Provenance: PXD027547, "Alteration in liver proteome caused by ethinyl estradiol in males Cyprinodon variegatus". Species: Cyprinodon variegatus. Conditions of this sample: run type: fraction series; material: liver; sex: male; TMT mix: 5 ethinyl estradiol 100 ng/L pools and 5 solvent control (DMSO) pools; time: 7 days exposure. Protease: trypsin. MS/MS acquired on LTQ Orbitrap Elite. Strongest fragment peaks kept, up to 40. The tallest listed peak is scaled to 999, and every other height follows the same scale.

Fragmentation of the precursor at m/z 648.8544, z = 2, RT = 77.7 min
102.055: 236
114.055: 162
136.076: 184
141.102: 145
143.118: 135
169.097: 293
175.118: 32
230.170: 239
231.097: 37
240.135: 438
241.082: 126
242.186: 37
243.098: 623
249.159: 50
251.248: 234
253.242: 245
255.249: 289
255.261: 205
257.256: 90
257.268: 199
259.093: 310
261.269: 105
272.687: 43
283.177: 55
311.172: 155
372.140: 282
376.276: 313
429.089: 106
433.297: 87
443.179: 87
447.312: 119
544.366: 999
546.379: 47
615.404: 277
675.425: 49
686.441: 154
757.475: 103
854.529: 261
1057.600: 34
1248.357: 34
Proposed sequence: [+42.0106]-AEEAPAAAPAK[+229.1629]
ID confidence: 99%
Molecular formula: C54[13C]4H94N13[15N]O19 | Theoretical neutral mass: 1295.6924 Da | Mass error: +1.4 ppm | Matched intensity: 70% | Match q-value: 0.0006 | From protein: H15 domain-containing protein (A0A3Q2DNP9) | Neutral mass: 1295.694 Da
Fragment assignments: 376.276 = y1; 447.312 = y2; 544.366 = y3; 615.404 = y4; 686.441 = y5; 757.475 = y6; 854.529 = y7; 114.055 = b1; 243.098 = b2; 372.140 = b3; 443.179 = b4; 141.102 = internal AP-CO; 169.097 = internal AP; 231.097 = internal EE-CO; 240.135 = internal APA; 241.082 = internal EE-H2O; 259.093 = internal EE; 311.172 = internal APAA; 102.055 = imm(E); 230.170 = intact tag